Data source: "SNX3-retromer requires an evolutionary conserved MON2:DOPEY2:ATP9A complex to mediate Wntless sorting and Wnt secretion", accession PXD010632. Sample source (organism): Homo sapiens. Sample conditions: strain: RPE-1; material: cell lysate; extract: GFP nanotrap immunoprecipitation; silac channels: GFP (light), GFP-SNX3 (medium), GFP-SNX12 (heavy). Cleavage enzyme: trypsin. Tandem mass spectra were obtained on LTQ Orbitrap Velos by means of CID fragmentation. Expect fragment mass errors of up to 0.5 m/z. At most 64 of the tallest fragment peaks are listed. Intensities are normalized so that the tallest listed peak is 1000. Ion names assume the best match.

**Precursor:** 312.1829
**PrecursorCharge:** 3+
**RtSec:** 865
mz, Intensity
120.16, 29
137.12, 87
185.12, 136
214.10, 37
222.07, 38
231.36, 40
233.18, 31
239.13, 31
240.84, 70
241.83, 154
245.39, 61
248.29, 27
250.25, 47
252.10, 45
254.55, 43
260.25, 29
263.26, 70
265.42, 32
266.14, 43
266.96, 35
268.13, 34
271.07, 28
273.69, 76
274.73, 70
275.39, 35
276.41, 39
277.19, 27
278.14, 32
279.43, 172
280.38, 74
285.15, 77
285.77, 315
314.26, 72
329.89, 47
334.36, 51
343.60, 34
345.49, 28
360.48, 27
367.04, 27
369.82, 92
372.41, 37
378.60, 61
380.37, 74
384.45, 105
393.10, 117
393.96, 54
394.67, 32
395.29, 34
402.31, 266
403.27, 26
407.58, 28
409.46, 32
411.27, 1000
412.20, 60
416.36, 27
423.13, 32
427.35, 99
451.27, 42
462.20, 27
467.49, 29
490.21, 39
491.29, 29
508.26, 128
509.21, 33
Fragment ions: 185.12 = y1, 314.26 = y2, 427.35 = y3, 411.27 = y6++, 250.25 = b2, 508.26 = b4, 402.31 = y6-H2O++, 509.21 = b4 isotope
Call: LK(+8.01)EEIER(+10.01) (prob. 0.90); else LK(+8.01)EELER(+10.01) (prob. 0.05)
Modified residues: a heavy SILAC label on K2 and a heavy SILAC label on R7 | Explained intensity: 37% | Neutral mass: 933.527 Da | Order not fixed by the main ion series: none